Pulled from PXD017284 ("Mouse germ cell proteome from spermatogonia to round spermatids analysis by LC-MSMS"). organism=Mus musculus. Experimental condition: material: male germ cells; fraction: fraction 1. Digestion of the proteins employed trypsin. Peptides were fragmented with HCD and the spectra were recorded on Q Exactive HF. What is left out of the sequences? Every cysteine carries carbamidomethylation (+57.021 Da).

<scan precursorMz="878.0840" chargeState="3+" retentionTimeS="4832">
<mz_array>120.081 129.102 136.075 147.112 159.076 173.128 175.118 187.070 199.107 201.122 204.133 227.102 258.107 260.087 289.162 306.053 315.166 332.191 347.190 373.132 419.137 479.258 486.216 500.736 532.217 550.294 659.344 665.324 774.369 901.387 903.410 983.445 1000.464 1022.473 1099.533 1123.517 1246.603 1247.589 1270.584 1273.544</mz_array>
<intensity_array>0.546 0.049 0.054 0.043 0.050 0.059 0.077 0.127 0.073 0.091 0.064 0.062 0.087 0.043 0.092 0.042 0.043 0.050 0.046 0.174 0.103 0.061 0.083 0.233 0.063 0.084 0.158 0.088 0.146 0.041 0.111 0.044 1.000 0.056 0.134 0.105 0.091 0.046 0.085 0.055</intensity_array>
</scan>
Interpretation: VTSTDSYFLSDGLFVPEDQLENR
Confidence: near certain, 99%
Close rivals: none found
PTMs: none
Elemental formula: C116H174N28O42
Monoisotopic mass: 2631.2340 Da
Intensity explained: 72%
Cleavages seen: 11 of 22
Observed mass: 2631.230 Da
Order taken from the database: V1-T2, S3-F8, L9-G12, Q19-E21
Peak labels: 1000.464 -> y8, 120.081 -> imm. F, 500.736 -> y8++, 373.132 -> EDQ internal, 659.344 -> y5, 774.369 -> y6, 1099.533 -> y9, 903.410 -> y7, 289.162 -> y2, 201.122 -> b2, 1246.603 -> y10, 486.216 -> b5-H2O, 175.118 -> y1, 199.107 -> PE-CO internal, 227.102 -> PE internal, 173.128 -> a2, 1273.544 -> b12, 136.075 -> imm. Y, 983.445 -> y8-NH3, 260.087 -> SDG internal, 901.387 -> b8